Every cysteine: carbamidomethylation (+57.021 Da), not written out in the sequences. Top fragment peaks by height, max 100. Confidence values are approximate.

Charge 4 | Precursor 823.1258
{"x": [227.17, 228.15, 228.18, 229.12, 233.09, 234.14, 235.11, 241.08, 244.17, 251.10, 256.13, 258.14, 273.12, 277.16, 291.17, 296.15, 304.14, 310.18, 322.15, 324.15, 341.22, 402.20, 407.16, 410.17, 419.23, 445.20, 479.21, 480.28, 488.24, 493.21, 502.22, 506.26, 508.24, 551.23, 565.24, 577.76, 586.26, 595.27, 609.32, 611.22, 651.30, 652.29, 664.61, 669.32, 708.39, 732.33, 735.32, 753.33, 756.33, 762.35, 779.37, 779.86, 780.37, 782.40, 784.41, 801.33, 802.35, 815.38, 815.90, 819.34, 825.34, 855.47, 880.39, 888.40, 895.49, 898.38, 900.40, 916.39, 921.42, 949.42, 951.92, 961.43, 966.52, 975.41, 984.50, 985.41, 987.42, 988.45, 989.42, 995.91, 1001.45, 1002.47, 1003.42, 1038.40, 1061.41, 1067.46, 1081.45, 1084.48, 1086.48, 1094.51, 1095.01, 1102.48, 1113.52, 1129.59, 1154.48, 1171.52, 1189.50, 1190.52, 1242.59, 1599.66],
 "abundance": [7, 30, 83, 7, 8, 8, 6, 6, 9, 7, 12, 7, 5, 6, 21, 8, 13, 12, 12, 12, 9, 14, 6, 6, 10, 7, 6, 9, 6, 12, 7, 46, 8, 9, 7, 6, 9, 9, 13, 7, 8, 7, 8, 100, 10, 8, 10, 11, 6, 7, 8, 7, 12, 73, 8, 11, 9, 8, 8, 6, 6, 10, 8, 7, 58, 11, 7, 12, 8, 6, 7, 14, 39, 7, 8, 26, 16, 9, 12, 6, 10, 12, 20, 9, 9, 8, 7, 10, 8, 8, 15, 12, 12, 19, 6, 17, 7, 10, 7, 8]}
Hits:
1. SPHWGSTYSVSVVETDYDQYALLYSQGSK and a sodium ion in place of a proton (+21.982 Da), position not fixed by the fragments, strong, 90%
Protein: Prostaglandin-H2 D-isomerase (PTGDS, P41222); Position in protein: 109-137; Species: Homo sapiens; Neutral mass: 3288.474 Da
Ion assignments: 227.17 is int. LL, 229.12 is int. VE, 233.09 is int. YS-H2O, 234.14 is y2, 251.10 is int. YS, 273.12 is int. SQG, 277.16 is int. LY, 291.17 is y3, 296.15 is int. HW-CO, 304.14 is b3-H2O, 322.15 is b3, 324.15 is int. HW, 402.20 is y4-NH3, 419.23 is y4, 488.24 is y5-H2O, 493.21 is b9-H2O++, 502.22 is b9++, 506.26 is y5, 508.24 is b4, 565.24 is b5, 586.26 is b11-H2O++, 595.27 is b11++, 651.30 is y6-H2O, 652.29 is b6, 669.32 is y6, 735.32 is b7-H2O, 753.33 is b7, 779.37 is y13++, 782.40 is y7, 888.40 is a8, 895.49 is y8, 898.38 is b8-H2O, 916.39 is b8, 951.92 is y16++, 966.52 is y9, 985.41 is b9-H2O, 1001.45 is y17++, 1003.42 is b9, 1084.48 is b10-H2O, 1094.51 is y19++, 1095.01 is y19++ iso1, 1102.48 is b10, 1129.59 is y10, 1171.52 is b11-H2O

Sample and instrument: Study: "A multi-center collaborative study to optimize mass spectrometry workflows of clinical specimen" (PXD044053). The analysed material came from Homo sapiens. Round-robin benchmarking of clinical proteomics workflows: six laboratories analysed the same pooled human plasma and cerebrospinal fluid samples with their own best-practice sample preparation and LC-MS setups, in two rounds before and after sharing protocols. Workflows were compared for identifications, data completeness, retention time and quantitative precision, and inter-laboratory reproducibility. Digestion enzyme: trypsin. Ion dissociation was performed by HCD.